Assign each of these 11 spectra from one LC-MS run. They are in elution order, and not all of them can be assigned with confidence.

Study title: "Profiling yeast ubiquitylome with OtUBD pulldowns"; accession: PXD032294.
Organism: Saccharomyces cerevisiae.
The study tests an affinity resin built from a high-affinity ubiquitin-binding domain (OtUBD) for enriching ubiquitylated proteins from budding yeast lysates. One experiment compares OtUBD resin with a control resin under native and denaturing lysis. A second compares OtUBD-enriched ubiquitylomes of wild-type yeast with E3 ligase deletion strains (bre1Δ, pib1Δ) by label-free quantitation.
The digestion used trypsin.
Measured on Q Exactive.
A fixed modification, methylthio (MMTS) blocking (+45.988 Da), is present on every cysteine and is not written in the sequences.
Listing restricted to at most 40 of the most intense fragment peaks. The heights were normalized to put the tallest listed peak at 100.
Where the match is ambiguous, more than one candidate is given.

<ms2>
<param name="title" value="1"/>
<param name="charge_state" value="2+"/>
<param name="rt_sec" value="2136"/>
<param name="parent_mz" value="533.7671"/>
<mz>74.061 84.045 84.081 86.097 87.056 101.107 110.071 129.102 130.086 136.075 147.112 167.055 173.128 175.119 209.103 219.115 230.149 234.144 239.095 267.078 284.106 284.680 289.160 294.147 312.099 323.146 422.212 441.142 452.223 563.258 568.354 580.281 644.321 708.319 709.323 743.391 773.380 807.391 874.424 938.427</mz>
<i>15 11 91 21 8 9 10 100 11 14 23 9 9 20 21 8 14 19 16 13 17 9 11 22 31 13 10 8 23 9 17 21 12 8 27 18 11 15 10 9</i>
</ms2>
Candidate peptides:
#1 KMVAEVDM[Oxidation]K, 90%
Cleavages seen: 5 of 8
Species: Saccharomyces cerevisiae
Measured neutral mass: 1065.520 Da
Order not fixed by the main ion series: A4-D7
Explained peaks: {"129.10": "y1-H2O", "84.08": "Imm-K-NH3", "147.11": "y1", "294.15": "y2", "743.39": "y7-CH4SO", "807.39": "y7", "230.15": "y2-CH4SO", "644.32": "y6-CH4SO", "130.09": "y1-NH3", "84.05": "Imm-E-H2O", "773.38": "b7", "874.42": "y8-CH4SO", "938.43": "y8", "101.11": "a1", "708.32": "y6"}

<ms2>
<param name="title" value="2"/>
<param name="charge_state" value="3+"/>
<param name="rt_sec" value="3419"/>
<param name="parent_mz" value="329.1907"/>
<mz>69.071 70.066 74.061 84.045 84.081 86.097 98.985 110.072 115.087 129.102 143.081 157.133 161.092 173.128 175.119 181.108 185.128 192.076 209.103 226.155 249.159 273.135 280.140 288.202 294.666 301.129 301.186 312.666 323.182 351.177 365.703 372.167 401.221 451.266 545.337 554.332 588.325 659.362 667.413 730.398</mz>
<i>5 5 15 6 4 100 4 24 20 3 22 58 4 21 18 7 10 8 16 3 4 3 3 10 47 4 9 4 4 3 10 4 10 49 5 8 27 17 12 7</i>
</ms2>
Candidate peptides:
#1 AIAAAHYIR, 99%
Cleavages seen: 7 of 8
Species: Saccharomyces cerevisiae
Measured neutral mass: 984.550 Da
Order not fixed by the main ion series: A1-I2
Explained peaks: {"86.10": "Imm-L/I", "157.13": "a2", "451.27": "y3", "294.67": "y4++", "588.33": "y4", "110.07": "Imm-H", "143.08": "AA internal", "115.09": "AA-CO internal", "175.12": "y1", "659.36": "y5", "209.10": "AH internal", "288.20": "y2", "401.22": "y7++", "185.13": "b2", "365.70": "y6++", "730.40": "y6", "181.11": "AH-CO internal", "301.13": "HY internal", "372.17": "AHY internal", "351.18": "AAAH internal", "280.14": "AAH internal", "273.14": "HY-CO internal"}

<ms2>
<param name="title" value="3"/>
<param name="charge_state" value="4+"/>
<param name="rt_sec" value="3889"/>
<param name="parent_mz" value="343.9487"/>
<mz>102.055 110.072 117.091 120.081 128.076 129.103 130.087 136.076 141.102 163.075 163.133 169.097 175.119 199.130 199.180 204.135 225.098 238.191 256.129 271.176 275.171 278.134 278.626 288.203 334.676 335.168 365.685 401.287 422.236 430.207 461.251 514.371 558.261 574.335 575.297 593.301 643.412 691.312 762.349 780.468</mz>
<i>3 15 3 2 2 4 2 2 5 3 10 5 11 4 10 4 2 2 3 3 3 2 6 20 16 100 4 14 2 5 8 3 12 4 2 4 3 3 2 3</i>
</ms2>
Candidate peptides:
#1 PASLSHHEILLR, 99%
Cleavages seen: 8 of 11
Species: Saccharomyces cerevisiae
Measured neutral mass: 1371.766 Da
Order not fixed by the main ion series: P1-A2, L4-H6
Explained peaks: {"288.20": "y2", "110.07": "Imm-H", "401.29": "y3", "175.12": "y1", "430.21": "b8++", "141.10": "a2", "169.10": "b2", "365.69": "b7++", "593.30": "b6", "780.47": "y6", "271.18": "y2-NH3", "102.06": "Imm-E", "514.37": "y4", "256.13": "b3", "643.41": "y5", "575.30": "b6-H2O"}

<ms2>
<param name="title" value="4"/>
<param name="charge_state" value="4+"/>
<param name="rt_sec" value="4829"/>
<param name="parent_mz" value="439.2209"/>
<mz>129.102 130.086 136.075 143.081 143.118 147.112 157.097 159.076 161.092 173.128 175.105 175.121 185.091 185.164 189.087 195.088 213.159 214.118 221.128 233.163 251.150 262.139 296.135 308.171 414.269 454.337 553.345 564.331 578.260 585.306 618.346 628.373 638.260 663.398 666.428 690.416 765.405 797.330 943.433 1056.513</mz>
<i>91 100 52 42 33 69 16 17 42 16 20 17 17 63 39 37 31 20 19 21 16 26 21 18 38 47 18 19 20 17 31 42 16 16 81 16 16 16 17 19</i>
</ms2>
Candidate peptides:
#1 STTTGHLIYK[Methyl]CGGIDK, 40%
Measured neutral mass: 1752.854 Da
Explained peaks: {"130.09": "y1-NH3", "129.10": "y1-H2O", "147.11": "y1", "136.08": "Imm-Y", "161.09": "a2", "189.09": "b2", "262.14": "y2", "296.14": "TGH internal", "1056.51": "y9", "308.17": "GHL internal", "943.43": "y8", "585.31": "y10++", "638.26": "y6"}

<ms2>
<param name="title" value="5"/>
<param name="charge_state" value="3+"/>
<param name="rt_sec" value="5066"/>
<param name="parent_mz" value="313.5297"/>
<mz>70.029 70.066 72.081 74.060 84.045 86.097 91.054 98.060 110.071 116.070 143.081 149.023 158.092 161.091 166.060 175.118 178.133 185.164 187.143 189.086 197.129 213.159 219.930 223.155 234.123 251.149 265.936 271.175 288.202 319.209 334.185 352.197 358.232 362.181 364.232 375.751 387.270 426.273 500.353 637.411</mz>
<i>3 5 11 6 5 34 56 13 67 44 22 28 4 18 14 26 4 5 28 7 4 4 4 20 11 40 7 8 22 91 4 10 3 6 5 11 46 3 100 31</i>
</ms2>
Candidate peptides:
#1 STLHLVLR, 99%
Cleavages seen: 7 of 7
Measured neutral mass: 937.567 Da
Order not fixed by the main ion series: none
Explained peaks: {"500.35": "y4", "319.21": "y5++", "110.07": "Imm-H", "387.27": "y3", "251.15": "LH internal", "86.10": "Imm-L/I", "637.41": "y5", "175.12": "y1", "288.20": "y2", "223.16": "LH-CO internal", "161.09": "a2", "375.75": "y6++", "72.08": "Imm-V", "352.20": "TLH internal", "271.18": "y2-NH3", "189.09": "b2", "74.06": "Imm-T", "364.23": "LHL internal", "185.16": "LV-CO internal", "213.16": "LV internal", "334.19": "TLH-H2O internal", "158.09": "y1-NH3", "426.27": "y7++"}

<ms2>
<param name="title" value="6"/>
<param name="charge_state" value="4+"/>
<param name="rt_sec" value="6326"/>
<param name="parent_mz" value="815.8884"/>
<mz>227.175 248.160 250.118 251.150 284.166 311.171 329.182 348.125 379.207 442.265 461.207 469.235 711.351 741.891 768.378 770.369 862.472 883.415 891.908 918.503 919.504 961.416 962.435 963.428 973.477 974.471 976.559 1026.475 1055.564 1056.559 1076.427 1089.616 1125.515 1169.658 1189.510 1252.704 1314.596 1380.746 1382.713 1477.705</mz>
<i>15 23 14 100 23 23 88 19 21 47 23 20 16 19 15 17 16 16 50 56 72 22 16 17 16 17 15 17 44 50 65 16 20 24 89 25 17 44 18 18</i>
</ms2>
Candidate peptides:
#1 VNDLRDM[Oxidation]ILNYNPSQGVSNSGAQDEEIHK picked at isotope +1, 60%
Measured neutral mass: 3259.524 Da (M+1 peak)
Explained peaks: {"891.91": "y17++", "284.17": "y2", "1477.71": "b12", "770.37": "y6", "1314.60": "y12", "1026.48": "y9", "883.42": "y17-NH3++", "973.48": "b8"}

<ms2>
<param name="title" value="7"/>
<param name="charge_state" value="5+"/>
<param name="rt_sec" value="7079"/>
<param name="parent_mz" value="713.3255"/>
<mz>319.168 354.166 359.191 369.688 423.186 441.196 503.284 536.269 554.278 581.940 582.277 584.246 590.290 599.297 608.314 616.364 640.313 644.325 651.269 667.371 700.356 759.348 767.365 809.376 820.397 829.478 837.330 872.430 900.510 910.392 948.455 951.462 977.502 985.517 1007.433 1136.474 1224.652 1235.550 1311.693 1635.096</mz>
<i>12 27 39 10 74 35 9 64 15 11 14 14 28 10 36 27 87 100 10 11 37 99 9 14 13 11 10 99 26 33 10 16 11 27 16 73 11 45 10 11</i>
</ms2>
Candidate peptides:
#1 DRTYDDALGEVPHSFDPDNHPAFPEYPM[Oxidation]RR picked at isotope +2, 55%
Measured neutral mass: 3561.591 Da (M+2 peak)
Explained peaks: {"640.31": "y10++", "1136.47": "b10", "1235.55": "b11", "608.31": "y10-CH4SO++", "1007.43": "b9", "584.25": "PHSFD internal", "837.33": "b7", "369.69": "y5++", "651.27": "b5"}

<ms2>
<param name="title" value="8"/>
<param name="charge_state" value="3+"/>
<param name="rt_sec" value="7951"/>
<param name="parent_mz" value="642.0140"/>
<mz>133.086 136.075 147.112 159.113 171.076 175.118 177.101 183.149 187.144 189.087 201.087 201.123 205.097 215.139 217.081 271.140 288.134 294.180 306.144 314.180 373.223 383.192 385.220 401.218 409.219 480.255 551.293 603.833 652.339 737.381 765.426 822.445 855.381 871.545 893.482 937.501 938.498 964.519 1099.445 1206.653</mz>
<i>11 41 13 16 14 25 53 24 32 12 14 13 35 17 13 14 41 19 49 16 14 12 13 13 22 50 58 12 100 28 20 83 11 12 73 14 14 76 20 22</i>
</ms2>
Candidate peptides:
#1 GFTLAEVK[GG]AAGLTAAYAR, 90%
Cleavages seen: 12 of 17
Measured neutral mass: 1923.020 Da
Order not fixed by the main ion series: G1-F2, L4-V7, Y16-A17
Explained peaks: {"652.34": "y6", "822.45": "y8", "964.52": "y10", "893.48": "y9", "551.29": "y5", "177.10": "a2", "480.26": "y4", "306.14": "b3", "136.08": "Imm-Y", "288.13": "b3-H2O", "205.10": "b2", "187.14": "TL-CO internal", "175.12": "y1", "1206.65": "y11", "409.22": "y3", "765.43": "y7", "215.14": "TL internal", "314.18": "K[GG]A internal", "201.09": "AE internal", "401.22": "b4-H2O", "385.22": "K[GG]AA internal", "603.83": "y11++"}

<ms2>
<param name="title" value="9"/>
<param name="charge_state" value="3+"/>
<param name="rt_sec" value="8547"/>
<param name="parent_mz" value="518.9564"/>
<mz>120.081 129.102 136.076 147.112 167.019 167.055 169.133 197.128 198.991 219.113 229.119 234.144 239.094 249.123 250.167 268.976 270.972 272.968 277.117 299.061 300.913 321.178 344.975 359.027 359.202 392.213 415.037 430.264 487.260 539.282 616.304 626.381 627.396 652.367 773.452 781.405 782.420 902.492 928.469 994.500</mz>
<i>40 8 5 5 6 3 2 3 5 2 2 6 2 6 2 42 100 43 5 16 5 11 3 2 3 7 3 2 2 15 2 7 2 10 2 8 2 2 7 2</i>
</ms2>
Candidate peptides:
#1 TKLSPVFELFASSK picked at isotope +1, 99%
Cleavages seen: 9 of 13
Species: Saccharomyces cerevisiae
Measured neutral mass: 1553.847 Da (M+1 peak)
Order not fixed by the main ion series: T1-S4, P5-V6
Explained peaks: {"120.08": "Imm-F", "539.28": "y5", "321.18": "y3", "652.37": "y6", "129.10": "y1-H2O", "781.41": "y7", "626.38": "b6", "392.21": "y4", "928.47": "y8", "234.14": "y2", "147.11": "y1", "902.49": "b8", "773.45": "b7", "430.26": "b4"}

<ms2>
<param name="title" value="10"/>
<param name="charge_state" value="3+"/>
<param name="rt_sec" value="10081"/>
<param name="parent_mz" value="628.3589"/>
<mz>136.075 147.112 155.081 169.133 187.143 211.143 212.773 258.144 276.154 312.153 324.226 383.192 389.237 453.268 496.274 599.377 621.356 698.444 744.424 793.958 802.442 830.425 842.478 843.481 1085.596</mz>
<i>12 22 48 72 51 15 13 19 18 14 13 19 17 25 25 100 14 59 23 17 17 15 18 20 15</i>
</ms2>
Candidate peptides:
#1 AGAPVDALINQIVPLLEK with a sodium ion in place of a proton (+21.982 Da); the site is not settled, 90%
Species: Saccharomyces cerevisiae
Measured neutral mass: 1882.055 Da
Explained peaks: {"599.38": "y5", "698.44": "y6", "453.27": "PLLE internal", "744.42": "y13++", "147.11": "y1", "258.14": "y2-H2O", "842.48": "y15++", "276.15": "y2", "389.24": "y3", "793.96": "y14++", "802.44": "a9", "830.43": "b9", "211.14": "PL internal", "324.23": "PLL internal"}

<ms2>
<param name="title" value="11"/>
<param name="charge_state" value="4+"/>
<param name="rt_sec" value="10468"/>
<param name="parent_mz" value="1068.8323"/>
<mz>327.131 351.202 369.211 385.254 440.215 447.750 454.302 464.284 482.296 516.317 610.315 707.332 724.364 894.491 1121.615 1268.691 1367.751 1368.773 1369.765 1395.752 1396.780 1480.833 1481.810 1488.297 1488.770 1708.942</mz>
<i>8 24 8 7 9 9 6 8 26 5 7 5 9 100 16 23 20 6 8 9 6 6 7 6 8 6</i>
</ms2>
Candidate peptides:
#1 YLPGITLPDNLVANPDLIDSVKDVDIIVFNIPHQFLPR picked at isotope +1, 50%
#2 YLPGITLPDN[Deamidated]LVANPDLIDSVKDVDIIVFNIPHQFLPR, 5%
The 1 Da shift has two readings: isotope or deamidation.
Measured neutral mass: 4271.300 Da (M+1 peak)
Explained peaks for the leading candidate: {"894.49": "y7", "482.30": "PGITL internal", "1268.69": "y10", "1367.75": "b13", "1121.62": "y9", "1395.75": "y24++", "447.75": "y7++", "440.22": "LPDN internal", "327.13": "PDN internal", "369.21": "PGIT internal", "610.32": "PDNLVA internal", "385.25": "y3", "1481.81": "b14", "1488.30": "y26++", "1480.83": "y12", "1708.94": "y14"}